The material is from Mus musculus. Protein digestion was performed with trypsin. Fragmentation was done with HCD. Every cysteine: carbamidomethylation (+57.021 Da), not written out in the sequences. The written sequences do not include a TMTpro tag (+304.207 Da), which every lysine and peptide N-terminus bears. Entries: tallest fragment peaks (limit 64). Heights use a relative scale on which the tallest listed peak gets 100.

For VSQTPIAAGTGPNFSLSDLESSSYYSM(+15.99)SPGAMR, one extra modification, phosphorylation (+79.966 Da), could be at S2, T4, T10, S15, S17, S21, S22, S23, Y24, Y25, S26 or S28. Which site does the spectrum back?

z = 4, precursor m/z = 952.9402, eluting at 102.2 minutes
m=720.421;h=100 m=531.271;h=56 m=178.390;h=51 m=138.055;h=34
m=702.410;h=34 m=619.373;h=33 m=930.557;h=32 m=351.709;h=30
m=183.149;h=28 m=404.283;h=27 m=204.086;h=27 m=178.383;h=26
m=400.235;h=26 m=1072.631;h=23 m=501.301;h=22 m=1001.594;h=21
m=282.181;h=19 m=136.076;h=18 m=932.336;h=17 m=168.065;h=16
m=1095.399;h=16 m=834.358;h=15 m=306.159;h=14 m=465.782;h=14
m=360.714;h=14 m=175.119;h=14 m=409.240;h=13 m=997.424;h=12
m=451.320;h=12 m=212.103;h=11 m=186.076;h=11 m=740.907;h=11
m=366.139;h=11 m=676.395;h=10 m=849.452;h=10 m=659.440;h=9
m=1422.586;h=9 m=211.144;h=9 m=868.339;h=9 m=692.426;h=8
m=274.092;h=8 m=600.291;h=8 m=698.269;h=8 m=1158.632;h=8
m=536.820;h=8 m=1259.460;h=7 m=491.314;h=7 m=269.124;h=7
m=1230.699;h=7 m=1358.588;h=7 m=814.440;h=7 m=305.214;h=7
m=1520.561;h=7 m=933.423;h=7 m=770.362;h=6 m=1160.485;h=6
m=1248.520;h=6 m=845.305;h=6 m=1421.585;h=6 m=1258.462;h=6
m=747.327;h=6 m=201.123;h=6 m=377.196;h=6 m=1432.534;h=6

Answer: S28 (VSQTPIAAGTGPNFSLSDLESSSYYSM(+15.99)S(+79.97)PGAMR). The ions y6 at 698.269 and y7 at 845.305 fit S28 and not S26. ion(s): y6 at 698.269, y7 at 845.305 and y8 at 932.336 | fits: S28 | does not fit: Y25. Judged by y6 at 698.269, y8 at 932.336 and y9 at 1095.399, the fit is to S28 and not to Y24.

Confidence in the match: 99%
Peaks accounted for: 175.119 is y1 | 306.159 is y2 | 377.196 is y3 | 531.271 is y5 | 698.269 is y6 | 845.305 is y7 | 932.336 is y8 | 1095.399 is y9 | 1258.462 is y10 | 1432.534 is y12 | 404.283 is b1 | 491.314 is b2 | 619.373 is b3 | 720.421 is b4 | 930.557 is b6 | 1001.594 is b7 | 1072.631 is b8 | 1230.699 is b10 | 600.291 is y6-H3PO4 | 747.327 is y7-H3PO4 | 834.358 is y8-H3PO4 | 868.339 is y8-CH4SO | 997.424 is y9-H3PO4 | 1160.485 is y10-H3PO4 | 1421.585 is y13-H3PO4 | 702.410 is b4-H2O | 692.426 is a4 | 183.149 is internal-PI-CO | 201.123 is internal-SL | 211.144 is internal-PI | 212.103 is internal-PN | 269.124 is internal-GPN | 282.181 is internal-PIA | 136.076 is immonium Y | 305.214 is intact tag | 1259.460 is y10 isotope | 1422.586 is y13-H3PO4 isotope